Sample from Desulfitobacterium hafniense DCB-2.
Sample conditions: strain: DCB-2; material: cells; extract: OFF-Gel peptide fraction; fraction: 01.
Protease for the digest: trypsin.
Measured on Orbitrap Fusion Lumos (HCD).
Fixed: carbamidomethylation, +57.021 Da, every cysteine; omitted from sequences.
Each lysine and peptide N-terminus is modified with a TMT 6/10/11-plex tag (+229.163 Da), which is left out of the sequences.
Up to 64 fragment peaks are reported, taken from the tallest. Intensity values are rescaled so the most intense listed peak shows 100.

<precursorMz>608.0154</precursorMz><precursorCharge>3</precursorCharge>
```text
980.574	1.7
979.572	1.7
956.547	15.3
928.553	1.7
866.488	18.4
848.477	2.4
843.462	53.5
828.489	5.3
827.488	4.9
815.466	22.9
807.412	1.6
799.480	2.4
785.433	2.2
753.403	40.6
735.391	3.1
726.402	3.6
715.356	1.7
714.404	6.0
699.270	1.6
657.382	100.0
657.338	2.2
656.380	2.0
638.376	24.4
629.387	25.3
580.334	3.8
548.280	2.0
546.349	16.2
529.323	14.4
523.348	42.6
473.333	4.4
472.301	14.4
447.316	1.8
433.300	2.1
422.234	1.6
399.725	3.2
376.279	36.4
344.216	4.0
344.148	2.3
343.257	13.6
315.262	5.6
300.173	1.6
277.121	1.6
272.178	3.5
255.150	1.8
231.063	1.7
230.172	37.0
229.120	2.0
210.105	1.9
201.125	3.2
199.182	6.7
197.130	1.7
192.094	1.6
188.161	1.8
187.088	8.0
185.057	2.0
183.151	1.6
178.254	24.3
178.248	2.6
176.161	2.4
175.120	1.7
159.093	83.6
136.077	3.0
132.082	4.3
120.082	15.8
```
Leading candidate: IEGQWLIDDFK
How sure: secure
Share of listed intensity explained: 81%; Bond coverage: 10 of 10; Protein: Prokaryotic membrane lipoprotein lipid attachment site profile (Dhaf_0293, B8G0U2); Protein's organism: Desulfitobacterium hafniense; Order taken from the database: none
Marked peaks: 120.082: immonium F, 159.093: immonium W, 201.125: internal ID-CO, 229.120: internal ID, 230.172: cleaved tag, 231.063: internal DD, 272.178: internal WL-CO, 300.173: internal WL, 315.262: a1, 343.257: b1, 344.148: internal IDD, 376.279: y1, 472.301: b2, 523.348: y2, 529.323: b3, 629.387: a4, 638.376: y3, 657.382: b4, 735.391: y4-H2O, 753.403: y4, 815.466: a5, 843.462: b5, 848.477: y5-H2O, 866.488: y5, 928.553: a6, 956.547: b6, 979.572: y6, 980.574: y6 isotope